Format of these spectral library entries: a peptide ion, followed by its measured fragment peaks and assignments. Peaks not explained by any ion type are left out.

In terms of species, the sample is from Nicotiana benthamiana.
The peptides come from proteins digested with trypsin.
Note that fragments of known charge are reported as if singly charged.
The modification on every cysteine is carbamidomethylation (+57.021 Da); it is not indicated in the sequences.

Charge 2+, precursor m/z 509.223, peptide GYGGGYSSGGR
136.075 [36.4] [Y immonium]
193.097 [82.5] [a2+]
221.092 [21.4] [b2+]
463.225 [33.9] [y5+]
626.287 [11.7] [y6+]
683.310 [13.1] [y7+]
740.331 [23.5] [y8+]
797.353 [100.0] [y9+]
ID confidence: 0.99

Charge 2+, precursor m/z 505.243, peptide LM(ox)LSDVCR
173.128 [3.9] [int LS-CO]
175.119 [11.9] [y1+]
197.128 [12.7] [b2-CH4SO+]
201.123 [3.4] [int LS]
233.131 [5.4] [a2+]
261.126 [29.6] [b2+]
335.149 [4.4] [y2+]
434.217 [12.1] [y3+]
549.245 [8.9] [y4+]
636.276 [45.5] [y5+]
675.339 [5.3] [b6+]
749.360 [100.0] [y6+]
832.396 [8.0] [y7-CH4SO+]
896.395 [18.5] [y7+]
1009.479 [34.0] [p+]
ID confidence: 0.99

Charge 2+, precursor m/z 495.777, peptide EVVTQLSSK
102.055 [11.1] [a1+]
129.102 [23.4] [y1-H2O+]
130.086 [8.9] [y1-NH3+]
147.113 [23.3] [y1+]
201.123 [73.0] [a2+]
211.108 [10.4] [b2-H2O+]
229.118 [23.1] [b2+]
230.113 [11.6] [int TQ]
234.145 [11.1] [y2+]
310.174 [11.0] [b3-H2O+]
321.177 [23.3] [y3+]
329.181 [5.2] [int VTQ]
411.223 [6.9] [b4-H2O+]
434.261 [25.9] [y4+]
545.292 [9.9] [y5-NH3+]
562.319 [21.6] [y5+]
663.367 [100.0] [y6+]
744.422 [5.1] [y7-H2O+]
762.435 [74.2] [y7+]
ID confidence: 0.99

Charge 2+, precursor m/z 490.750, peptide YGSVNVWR
136.076 [100.0] [Y immonium]
175.119 [18.3] [y1+]
193.097 [5.3] [a2+]
221.092 [11.4] [b2+]
308.124 [5.1] [b3+]
361.199 [7.7] [y2+]
574.309 [24.8] [y4+]
673.378 [10.7] [y5+]
760.410 [22.5] [y6+]
817.431 [40.6] [y7+]
ID confidence: 0.99